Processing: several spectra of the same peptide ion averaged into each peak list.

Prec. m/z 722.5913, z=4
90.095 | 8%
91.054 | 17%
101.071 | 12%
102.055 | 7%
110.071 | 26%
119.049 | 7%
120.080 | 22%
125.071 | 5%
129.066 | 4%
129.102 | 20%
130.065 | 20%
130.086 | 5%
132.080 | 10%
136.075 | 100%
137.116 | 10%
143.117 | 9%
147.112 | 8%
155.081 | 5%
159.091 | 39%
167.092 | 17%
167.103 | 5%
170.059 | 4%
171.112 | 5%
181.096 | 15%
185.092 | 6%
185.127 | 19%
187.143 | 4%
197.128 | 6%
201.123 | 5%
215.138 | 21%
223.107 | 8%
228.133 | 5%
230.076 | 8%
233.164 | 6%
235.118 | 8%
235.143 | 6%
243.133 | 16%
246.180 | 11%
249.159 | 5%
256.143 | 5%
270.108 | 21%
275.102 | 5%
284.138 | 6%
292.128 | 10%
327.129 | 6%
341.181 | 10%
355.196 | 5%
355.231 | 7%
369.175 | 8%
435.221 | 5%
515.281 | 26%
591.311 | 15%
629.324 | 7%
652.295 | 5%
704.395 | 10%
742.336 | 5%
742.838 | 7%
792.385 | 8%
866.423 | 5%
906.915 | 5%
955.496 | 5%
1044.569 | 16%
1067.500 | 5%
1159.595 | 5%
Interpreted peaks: y1 +K = 147.112, y2 +V = 246.180, y5 +PGD = 515.281, y6 +N = 629.324, y7 +Y = 792.385, b9 = 1067.500, b13++ = 742.336, b16++ +ITD = 906.915, y1-H2O = 129.102, y1-NH3 = 130.086, internal-PGD = 270.108, internal-PND = 327.129, internal-PGDV = 369.175, immonium Q = 101.071, immonium H = 110.071, immonium F = 120.080, immonium Y = 136.075, immonium W = 159.091, b13++ 13C = 742.838
Likeliest peptide: YPNDQVGRHPFDGITDPWYNPGDVK (probable)
Monoisotopic mass: 2886.3362 Da
Intensity explained: 47%
Bond coverage: 8 of 24
Residues the ladder does not order: Y1-H9, P10-G13, I14-D16, P17-W18, P21-D23

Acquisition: This sample is of Escherichia coli origin. Fragmentation mode: HCD.